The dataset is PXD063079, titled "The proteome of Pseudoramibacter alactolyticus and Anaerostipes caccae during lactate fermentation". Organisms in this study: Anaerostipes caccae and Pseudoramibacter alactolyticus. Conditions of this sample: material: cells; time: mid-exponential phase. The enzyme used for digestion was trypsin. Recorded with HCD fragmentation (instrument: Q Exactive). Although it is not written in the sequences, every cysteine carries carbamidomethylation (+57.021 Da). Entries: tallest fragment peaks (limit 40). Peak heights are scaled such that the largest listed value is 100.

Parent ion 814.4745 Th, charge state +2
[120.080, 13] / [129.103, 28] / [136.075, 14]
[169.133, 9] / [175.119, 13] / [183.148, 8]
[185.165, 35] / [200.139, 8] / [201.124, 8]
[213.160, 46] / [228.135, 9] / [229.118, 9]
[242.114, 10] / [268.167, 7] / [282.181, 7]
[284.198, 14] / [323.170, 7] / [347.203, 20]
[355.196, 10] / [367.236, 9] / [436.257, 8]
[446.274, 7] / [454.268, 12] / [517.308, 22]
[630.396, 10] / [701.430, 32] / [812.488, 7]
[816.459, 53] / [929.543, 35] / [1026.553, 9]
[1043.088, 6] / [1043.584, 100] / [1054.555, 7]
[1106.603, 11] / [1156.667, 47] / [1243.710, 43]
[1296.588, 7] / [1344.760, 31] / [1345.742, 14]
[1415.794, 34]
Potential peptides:
1. VLATSINLDAIAVTAR, probability 0.99
Calculated mass: 1626.9305 Da
Backbone bonds with an ion: 13 of 15
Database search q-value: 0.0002
Source protein: GHMP kinase, N-terminal domain protein (ANACAC_01002, B0MBI1)
Observed mass: 1626.934 Da
Order taken from the database: V1-L2, T14-A15
Interpreted peaks:
mz,ion
175.119,y1+
185.165,a2+
200.139,internal IN-CO
201.124,internal SI
213.160,b2+
228.135,internal IN
229.118,internal LD
284.198,b3+
347.203,y3+
367.236,b4-H2O+
446.274,y4+
454.268,b5-H2O+
517.308,y5+
630.396,y6+
701.430,y7+
812.488,b8+
816.459,y8+
929.543,y9+
1026.553,y10-NH3+
1043.584,y10+
1156.667,y11+
1243.710,y12+
1344.760,y13+
1415.794,y14+